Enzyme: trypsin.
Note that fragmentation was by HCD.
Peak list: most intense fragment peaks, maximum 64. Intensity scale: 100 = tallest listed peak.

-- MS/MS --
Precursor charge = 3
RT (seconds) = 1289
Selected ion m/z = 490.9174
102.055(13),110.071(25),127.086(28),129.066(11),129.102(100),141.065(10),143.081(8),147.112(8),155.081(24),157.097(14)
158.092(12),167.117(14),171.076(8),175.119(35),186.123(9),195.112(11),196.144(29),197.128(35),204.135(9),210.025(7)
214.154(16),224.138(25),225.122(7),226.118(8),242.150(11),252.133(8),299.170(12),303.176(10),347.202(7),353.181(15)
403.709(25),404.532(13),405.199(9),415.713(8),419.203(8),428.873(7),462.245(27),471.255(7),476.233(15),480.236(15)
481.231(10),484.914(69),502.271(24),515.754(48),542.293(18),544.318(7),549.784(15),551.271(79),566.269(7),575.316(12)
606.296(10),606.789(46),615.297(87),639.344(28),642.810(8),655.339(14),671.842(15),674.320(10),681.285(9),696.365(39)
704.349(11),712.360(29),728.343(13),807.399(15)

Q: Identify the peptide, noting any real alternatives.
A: QLQAAERGDAQQR - confident

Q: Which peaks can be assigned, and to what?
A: imm. E (102.06); int. AA (143.08); y1-NH3 (158.09); y1 (175.12); a2 (214.15); b2-H2O (224.14); b2-NH3 (225.12); b2 (242.15); y2 (303.18); b3-NH3 (353.18); y7 2+ (415.71); b9-H2O 2+ (476.23); y8 2+ (480.24); prec-H2O 3+ (484.91); y4 (502.27); y9 2+ (515.75); y10 2+ (551.27); y11-H2O 2+ (606.30); y11-NH3 2+ (606.79); y11 2+ (615.30); y12 2+ (671.84); y6 (674.32)

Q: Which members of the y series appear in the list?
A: y1, y2, y4, y6, y7, y8, y9, y10, y11 and y12.

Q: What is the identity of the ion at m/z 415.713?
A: The peak at m/z 415.713 comes from y7 2+, that is, the last 7 residues (RGDAQQR), charge 2+.